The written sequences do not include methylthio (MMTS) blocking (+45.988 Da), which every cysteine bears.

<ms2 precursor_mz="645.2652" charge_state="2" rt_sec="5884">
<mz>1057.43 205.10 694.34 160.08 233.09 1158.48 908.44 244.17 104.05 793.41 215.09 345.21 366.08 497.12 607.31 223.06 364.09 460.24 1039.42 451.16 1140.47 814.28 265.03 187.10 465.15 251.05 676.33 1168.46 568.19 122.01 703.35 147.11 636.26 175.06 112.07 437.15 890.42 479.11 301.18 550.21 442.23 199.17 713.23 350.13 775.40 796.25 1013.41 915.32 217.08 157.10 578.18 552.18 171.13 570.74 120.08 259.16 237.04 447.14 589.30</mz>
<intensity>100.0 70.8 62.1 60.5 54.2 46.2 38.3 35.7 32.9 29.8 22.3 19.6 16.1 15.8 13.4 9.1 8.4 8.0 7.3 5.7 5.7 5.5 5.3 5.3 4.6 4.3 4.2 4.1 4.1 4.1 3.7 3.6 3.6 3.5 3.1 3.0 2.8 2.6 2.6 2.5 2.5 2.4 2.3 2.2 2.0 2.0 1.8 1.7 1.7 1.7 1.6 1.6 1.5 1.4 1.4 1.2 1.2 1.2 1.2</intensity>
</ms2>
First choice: MTCDVSFDTPK
Posterior probability: 0.99
Molecular formula: C53H84N12O19S3; Precursor mass error: +1.6 ppm; Intensity explained: 82%; Cleavages seen: 10 of 10; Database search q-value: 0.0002; Source protein: SnoaL-like domain-containing protein (HPBE_LOCUS351, A0A183F2I9); Neutral mass: 1288.516 Da; Order not shown by the fragments: none
Fragment ions:
* 1057.43 = y9
* 205.10 = a2
* 694.34 = y6
* 233.09 = b2
* 1158.48 = y10
* 908.44 = y8
* 244.17 = y2
* 104.05 = M immonium
* 793.41 = y7
* 215.09 = b2-H2O
* 345.21 = y3
* 366.08 = TCD internal
* 497.12 = b4
* 607.31 = y5
* 223.06 = TC-CO internal
* 460.24 = y4
* 1039.42 = y9-H2O
* 1140.47 = y10-H2O
* 265.03 = CD internal
* 465.15 = TCDV internal
* 251.05 = TC internal
* 676.33 = y6-H2O
* 147.11 = y1
* 636.26 = precursor-H2O 2+
* 890.42 = y8-H2O
* 479.11 = b4-H2O
* 442.23 = y4-H2O
* 350.13 = SFD internal
* 775.40 = y7-H2O
* 578.18 = b5-H2O
* 570.74 = y10-H2O 2+
* 120.08 = F immonium
* 237.04 = CD-CO internal
* 589.30 = y5-H2O

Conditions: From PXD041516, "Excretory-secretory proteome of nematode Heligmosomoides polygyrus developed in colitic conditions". Sample origin: Heligmosomoides polygyrus bakeri. Sample details: material: excretory-secretory products; time: L4 stage (6 days post infection). The peptides come from proteins digested with trypsin. Tandem mass spectra were obtained on LTQ Orbitrap Elite.